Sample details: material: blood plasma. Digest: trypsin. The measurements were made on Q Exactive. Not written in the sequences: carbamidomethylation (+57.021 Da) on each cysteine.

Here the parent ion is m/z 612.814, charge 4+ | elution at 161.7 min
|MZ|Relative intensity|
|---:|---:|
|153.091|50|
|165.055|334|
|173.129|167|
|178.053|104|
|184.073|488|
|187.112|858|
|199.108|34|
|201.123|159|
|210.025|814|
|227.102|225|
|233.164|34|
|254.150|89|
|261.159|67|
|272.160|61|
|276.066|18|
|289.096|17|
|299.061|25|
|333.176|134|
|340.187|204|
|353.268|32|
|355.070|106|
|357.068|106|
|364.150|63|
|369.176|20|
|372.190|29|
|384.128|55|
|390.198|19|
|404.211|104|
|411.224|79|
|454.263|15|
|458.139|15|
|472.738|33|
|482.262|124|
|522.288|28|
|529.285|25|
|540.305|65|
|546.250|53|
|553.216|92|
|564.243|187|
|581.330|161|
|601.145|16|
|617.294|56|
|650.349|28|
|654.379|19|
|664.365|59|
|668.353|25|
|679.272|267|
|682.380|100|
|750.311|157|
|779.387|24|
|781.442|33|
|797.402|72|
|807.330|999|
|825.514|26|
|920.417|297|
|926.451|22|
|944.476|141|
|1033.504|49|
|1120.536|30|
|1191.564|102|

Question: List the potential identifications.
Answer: VTPEIAAVSEFLASLLGADCAGEK (confident)

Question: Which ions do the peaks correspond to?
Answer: y8 = 807.330, y9 = 920.417, y6 = 679.272, int PEI = 340.187, y5 = 564.243, a2 = 173.129, int PEIAAV = 581.330, b2 = 201.123, y7 = 750.311, y3 = 333.176, int PEIAA = 482.262, y4 = 404.211, y12 = 1191.564, b7 = 682.380, int LAS-18 = 254.150, int PEIA = 411.224, b5 = 540.305, int SEF = 364.150, int LAS = 272.160, b7-18 = 664.365, y10 = 1033.504, b8 = 781.442, y11 = 1120.536, b5-18 = 522.288, a7 = 654.379, int CAG = 289.096

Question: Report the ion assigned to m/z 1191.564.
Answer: The ion y12 accounts for m/z 1191.564: the last 12 residues (ASLLGADCAGEK), charge 1+.